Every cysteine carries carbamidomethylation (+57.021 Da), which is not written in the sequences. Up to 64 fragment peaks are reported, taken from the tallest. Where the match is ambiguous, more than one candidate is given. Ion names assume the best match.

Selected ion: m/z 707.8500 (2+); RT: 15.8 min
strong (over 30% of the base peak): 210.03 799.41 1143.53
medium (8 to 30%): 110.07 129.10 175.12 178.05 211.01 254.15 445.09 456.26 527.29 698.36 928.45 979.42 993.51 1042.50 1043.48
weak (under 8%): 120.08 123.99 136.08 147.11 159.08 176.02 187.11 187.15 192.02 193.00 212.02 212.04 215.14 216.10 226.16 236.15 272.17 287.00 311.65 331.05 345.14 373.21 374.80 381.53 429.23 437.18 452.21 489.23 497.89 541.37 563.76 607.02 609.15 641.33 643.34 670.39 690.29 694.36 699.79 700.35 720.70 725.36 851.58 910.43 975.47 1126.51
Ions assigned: {"175.12": "y1+ +R", "272.17": "y2+ +P", "456.26": "y4+ +PS", "527.29": "y5+ +A", "641.33": "y6+ +N", "698.36": "y7+ +G", "799.41": "y8+ +T", "928.45": "y9+ +E", "1042.50": "y10+ +N", "159.08": "b2+ +GT", "373.21": "b4+ +IT", "1143.53": "b12+", "563.76": "y11-NH3++", "254.15": "b3-H2O+", "1126.51": "b12-NH3+", "187.15": "int. TI-CO", "215.14": "int. TI", "216.10": "int. TN", "345.14": "int. TNE"}
First choice: GTITNETGNAPSPR (0.99)
Elemental formula: C57H95N19O23; Theoretical neutral mass: 1413.6848 Da; Error: +0.4 ppm; Explained intensity: 43%; Cleavages seen: 10 of 13; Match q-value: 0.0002; Protein: Nuclear transport factor 2 (Ntf2) domain containing protein (ACA1_080570, L8HE56); Observed mass: 1413.685 Da; Order not fixed by the main ion series: G1-T2, I3-T4, P11-S12

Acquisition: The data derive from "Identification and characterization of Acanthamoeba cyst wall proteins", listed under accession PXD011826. Sample from Acanthamoeba castellanii str. Neff. Recorded for this sample: strain: Neff; material: purified mature cyst walls. Digestion was done with trypsin.